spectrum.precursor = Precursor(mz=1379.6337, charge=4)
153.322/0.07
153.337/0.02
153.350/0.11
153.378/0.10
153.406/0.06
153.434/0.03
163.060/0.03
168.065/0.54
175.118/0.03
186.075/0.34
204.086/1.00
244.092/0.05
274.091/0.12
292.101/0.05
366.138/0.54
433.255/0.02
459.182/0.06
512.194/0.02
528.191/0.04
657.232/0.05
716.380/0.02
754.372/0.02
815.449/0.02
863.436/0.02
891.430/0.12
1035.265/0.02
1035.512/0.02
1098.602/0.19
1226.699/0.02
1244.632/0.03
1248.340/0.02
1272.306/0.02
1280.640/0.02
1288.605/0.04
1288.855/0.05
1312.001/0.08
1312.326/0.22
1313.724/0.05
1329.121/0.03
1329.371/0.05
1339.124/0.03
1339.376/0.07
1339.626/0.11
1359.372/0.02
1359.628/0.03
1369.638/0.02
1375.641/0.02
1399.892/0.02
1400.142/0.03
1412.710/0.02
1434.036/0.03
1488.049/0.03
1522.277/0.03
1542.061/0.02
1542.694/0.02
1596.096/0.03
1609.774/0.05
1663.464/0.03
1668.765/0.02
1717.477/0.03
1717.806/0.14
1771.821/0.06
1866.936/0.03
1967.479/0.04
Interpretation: unknown

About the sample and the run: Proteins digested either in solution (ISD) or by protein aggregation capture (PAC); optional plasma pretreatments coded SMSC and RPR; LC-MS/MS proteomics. Protein cleavage by trypsin. These are HCD spectra.